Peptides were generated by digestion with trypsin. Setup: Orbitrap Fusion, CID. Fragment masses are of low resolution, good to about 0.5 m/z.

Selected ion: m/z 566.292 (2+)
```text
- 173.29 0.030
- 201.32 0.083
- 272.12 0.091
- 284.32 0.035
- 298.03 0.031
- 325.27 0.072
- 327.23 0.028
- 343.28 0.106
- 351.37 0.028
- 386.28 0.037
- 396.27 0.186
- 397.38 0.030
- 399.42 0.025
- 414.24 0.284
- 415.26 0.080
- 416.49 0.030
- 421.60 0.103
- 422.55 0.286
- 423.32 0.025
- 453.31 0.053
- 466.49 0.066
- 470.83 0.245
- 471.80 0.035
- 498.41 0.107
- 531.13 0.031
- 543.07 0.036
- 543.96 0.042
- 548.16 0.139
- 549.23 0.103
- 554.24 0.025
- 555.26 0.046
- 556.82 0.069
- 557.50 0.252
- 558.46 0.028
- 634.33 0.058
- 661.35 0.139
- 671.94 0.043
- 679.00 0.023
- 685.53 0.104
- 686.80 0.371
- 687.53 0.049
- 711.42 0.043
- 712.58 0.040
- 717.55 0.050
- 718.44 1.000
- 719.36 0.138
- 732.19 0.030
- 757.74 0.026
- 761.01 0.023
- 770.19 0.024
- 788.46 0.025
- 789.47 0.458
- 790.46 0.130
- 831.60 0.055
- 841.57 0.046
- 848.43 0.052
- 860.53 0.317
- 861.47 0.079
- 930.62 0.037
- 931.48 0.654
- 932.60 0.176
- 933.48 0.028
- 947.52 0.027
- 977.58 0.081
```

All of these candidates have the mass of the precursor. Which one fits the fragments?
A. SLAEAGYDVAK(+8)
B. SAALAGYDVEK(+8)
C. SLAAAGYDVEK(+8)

Option C.

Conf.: high
Peak assignments: 284.32: y2, 498.41: y4, 661.35: y5, 718.44: y6, 789.47: y7, 860.53: y8, 931.48: y9, 201.32: b2, 272.12: b3, 343.28: b4, 414.24: b5, 634.33: b7, 848.43: b9, 977.58: b10, 325.27: b4-H2O, 396.27: b5-H2O, 453.31: b6-H2O, 173.29: a2, 557.50: p-H2O²⁺, 397.38: b5-H2O M+1, 415.26: b5 M+1, 719.36: y6 M+1, 790.46: y7 M+1, 861.47: y8 M+1, 932.60: y9 M+1